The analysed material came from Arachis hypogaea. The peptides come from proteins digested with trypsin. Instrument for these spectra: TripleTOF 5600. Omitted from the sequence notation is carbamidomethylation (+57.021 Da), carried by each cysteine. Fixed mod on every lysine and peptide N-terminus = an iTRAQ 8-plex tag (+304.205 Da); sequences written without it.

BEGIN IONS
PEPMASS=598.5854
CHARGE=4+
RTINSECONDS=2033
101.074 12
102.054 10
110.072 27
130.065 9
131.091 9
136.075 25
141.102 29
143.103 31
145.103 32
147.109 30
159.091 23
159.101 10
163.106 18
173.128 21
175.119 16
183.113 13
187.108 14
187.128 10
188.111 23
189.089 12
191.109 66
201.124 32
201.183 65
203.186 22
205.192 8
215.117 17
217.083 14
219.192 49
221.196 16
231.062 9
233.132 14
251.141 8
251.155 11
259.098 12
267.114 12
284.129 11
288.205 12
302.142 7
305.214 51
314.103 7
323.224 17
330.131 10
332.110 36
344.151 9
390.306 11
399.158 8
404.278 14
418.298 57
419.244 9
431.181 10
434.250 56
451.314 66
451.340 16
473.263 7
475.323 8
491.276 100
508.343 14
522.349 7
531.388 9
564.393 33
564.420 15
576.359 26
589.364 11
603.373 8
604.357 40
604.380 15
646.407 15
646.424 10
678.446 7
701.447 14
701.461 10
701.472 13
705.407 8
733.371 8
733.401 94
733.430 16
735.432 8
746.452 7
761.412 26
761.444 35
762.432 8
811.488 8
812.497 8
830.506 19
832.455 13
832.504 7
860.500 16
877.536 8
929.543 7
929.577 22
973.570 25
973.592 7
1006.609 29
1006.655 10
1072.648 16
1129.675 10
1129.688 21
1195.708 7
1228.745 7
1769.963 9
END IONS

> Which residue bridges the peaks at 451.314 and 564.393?
For a gap of 113.079, the match is leucine or isoleucine (L/I), with residue mass 113.084.

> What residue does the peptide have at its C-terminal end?
Lysine (K)

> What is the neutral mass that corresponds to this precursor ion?
Take the m/z, subtract 1.00728, multiply what remains by 4, and you get 2390.312 Da.

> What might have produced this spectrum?
1. EGLEVTDDVSIVEHLK, probability 99%

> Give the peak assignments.
102.05 = imm(E), 110.07 = imm(H), 305.21 = whole tag, 330.13 = internal DDV, 434.25 = b1, 451.31 = y1, 473.26 = b2-H2O, 491.28 = b2, 564.39 = y2, 576.36 = a3, 604.36 = b3, 701.46 = y3, 705.41 = a4, 733.40 = b4, 812.50 = y4-H2O, 830.51 = y4, 832.46 = b5, 929.58 = y5, 1129.69 = y7, 1228.75 = y8, 1769.96 = y13-H2O

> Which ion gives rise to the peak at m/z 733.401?
m/z 733.401 = b4; the first 4 residues (EGLE), charge 1+.